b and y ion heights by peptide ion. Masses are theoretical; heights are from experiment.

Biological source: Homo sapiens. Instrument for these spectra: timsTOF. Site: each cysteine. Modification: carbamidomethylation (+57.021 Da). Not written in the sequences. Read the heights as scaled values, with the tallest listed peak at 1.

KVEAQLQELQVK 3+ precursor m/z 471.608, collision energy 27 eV
246.181  0.17 "y2"
278.658  0.27 "b5²⁺"
357.213  0.17 "b3"
374.240  0.27 "y3"
428.250  0.38 "b4"
429.258  0.31 "y7²⁺"
487.324  0.35 "y4"
493.287  0.15 "y8²⁺"
556.309  1.00 "b5"
616.366  0.35 "y5"
669.393  0.96 "b6"
744.425  0.82 "y6"
797.452  0.19 "b7"
857.509  0.24 "y7"
926.494  0.23 "b8"
1039.578  0.20 "b9"
1056.605  0.14 "y9"

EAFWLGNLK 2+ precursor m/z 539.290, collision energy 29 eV
348.155  0.48 "b3"
374.240  0.22 "y3"
431.261  1.00 "y4"
534.235  0.49 "b4"
544.345  0.23 "y5"
647.319  0.20 "b5"
730.425  0.45 "y6"
877.493  0.16 "y7"

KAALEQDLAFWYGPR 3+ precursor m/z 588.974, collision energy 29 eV
329.193  0.75 "y3"
378.698  0.44 "b7²⁺"
384.261  0.62 "b4"
413.206  0.64 "y6²⁺"
492.257  1.00 "y4"
513.303  0.38 "b5"
641.362  0.24 "b6"
678.336  0.25 "y5"
756.389  0.99 "b7"
818.910  0.57 "y14²⁺"
825.404  0.67 "y6"
869.473  0.20 "b8"
896.441  0.61 "y7"
940.510  0.34 "b9"
1009.525  0.23 "y8"
1087.578  0.64 "b10"
1124.552  0.37 "y9"

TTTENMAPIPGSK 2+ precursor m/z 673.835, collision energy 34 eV
388.219  0.54 "y4"
501.303  0.33 "y5"
598.356  1.00 "y6"
669.393  0.36 "y7"
678.276  0.93 "b6"
914.476  0.37 "y9"
959.450  0.39 "b9"

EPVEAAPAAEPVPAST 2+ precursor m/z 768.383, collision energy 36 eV
207.098  0.35 "y2"
326.171  0.45 "b3"
375.187  1.00 "y4"
455.214  0.12 "b4"
526.251  0.26 "b5"
571.309  0.49 "y6"
597.288  0.11 "b6"
694.341  0.22 "b7"
700.351  0.19 "y7"
765.378  0.12 "b8"
771.388  0.09 "y8"
836.415  0.23 "b9"
939.478  0.19 "y10"
965.457  0.27 "b10"
1062.510  0.23 "b11"
1161.579  0.24 "b12"
1329.668  0.20 "b14"

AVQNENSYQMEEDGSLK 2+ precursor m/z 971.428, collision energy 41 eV
260.197  0.45 "y2"
404.250  0.32 "y4"
519.277  0.83 "y5"
542.257  1.00 "b5"
648.320  0.73 "y6"
656.300  0.81 "b6"
777.362  0.32 "y7"
906.395  0.62 "b8"
1034.454  0.70 "b9"
1036.462  0.67 "y9"
1199.525  0.77 "y10"
1400.600  0.57 "y12"
1529.642  0.24 "y13"